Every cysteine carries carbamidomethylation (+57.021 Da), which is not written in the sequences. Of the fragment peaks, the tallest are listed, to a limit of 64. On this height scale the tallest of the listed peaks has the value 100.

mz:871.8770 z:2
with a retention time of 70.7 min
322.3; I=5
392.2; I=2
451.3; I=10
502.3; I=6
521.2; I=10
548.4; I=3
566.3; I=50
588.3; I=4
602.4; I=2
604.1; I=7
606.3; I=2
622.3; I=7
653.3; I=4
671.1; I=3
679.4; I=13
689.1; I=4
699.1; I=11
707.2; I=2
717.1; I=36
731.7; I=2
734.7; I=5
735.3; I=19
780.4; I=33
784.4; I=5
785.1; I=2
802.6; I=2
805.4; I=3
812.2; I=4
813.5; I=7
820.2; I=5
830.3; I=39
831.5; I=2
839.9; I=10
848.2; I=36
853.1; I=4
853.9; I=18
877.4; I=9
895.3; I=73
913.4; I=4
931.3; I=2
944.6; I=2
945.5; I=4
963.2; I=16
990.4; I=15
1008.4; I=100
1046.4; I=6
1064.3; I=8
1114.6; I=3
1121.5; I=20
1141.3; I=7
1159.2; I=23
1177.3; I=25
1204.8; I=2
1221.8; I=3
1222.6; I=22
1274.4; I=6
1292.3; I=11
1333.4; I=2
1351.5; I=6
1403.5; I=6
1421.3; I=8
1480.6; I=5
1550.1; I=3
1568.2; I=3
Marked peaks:
y2+ +M[Oxidation]R: 322.3
y3+ +E: 451.3
y4+ +D: 566.3
y5+ +L: 679.4
y6+ +T: 780.4
y7+ +D: 895.3
y8+ +L: 1008.4
y9+ +I: 1121.5
y10+ +T: 1222.6
y11+ +E: 1351.5
y12+ +E: 1480.6
b3+ +DM[Oxidation]E: 392.2
b4+ +E: 521.2
b5+ +T: 622.3
b6+ +I: 735.3
b7+ +L: 848.2
b8+ +D: 963.2
b9+ +T: 1064.3
b10+ +L: 1177.3
b11+ +D: 1292.3
y7-H2O+: 877.4
y8-H2O+: 990.4
b5-H2O+: 604.1
b6-H2O+: 717.1
b7-H2O+: 830.3
b8-H2O+: 945.5
b9-H2O+: 1046.4
b11-H2O+: 1274.4
b12-H2O+: 1403.5
b7-H2O+ isotope: 831.5
Proposed sequence: DM[Oxidation]EETILDTLDEM[Oxidation]R
Confidence in the match: 0.99
Next best: nothing close
Mods: oxidation on M2 and oxidation on M13
Chemical formula: C69H115N17O31S2
Theoretical neutral mass: 1741.7386 Da
Mass error: +0.5 ppm
Protein match: Major ampullate spidroin 3C variant 1 (MaSp3C1, A0A8X6USJ2)
Residues: 60-73
Protein's organism: Nephila pilipes
Neutral mass: 1741.739 Da

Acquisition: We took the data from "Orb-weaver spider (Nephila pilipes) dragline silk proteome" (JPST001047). Derived from Nephila pilipes. The sample: material: dragline silk. Proteolytic enzyme: trypsin. Tandem mass spectra were obtained on LTQ Orbitrap. Low-resolution MS/MS; allow 0.5 m/z on fragment masses.